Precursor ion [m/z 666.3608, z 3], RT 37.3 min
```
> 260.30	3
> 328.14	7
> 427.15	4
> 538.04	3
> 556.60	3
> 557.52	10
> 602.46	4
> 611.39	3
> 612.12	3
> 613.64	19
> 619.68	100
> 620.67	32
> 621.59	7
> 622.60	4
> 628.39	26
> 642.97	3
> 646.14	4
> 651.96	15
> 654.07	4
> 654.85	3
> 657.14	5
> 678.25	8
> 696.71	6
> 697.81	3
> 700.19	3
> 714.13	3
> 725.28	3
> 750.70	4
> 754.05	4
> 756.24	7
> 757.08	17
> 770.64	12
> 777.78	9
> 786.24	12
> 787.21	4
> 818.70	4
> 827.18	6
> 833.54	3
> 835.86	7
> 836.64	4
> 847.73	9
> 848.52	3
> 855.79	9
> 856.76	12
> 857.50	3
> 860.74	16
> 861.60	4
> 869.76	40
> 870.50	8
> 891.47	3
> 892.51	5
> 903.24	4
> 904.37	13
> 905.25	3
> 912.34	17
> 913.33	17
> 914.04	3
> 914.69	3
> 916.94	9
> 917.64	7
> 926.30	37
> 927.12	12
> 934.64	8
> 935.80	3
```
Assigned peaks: 260.30 y2, 786.24 y14^2, 557.52 y15^3, 619.68 y17^3, 328.14 b3, 427.15 b4, 770.64 b14^2, 926.30 b17^2, 860.74 b16-18^2, 916.94 b17-18^2, 869.76 b16^2 or y8
What it could be:
- [Delta:H(2)C(2)]-DGEVTDDTRIRAALPTIK, favoured, 80%
Precursor neutral mass: 1996.061 Da

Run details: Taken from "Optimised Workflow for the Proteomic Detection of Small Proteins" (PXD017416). This sample is of Bacillus subtilis subsp. subtilis str. 168 origin. Digest: trypsin. Frag. method: CID. Low-resolution MS/MS; allow 0.5 m/z on fragment masses.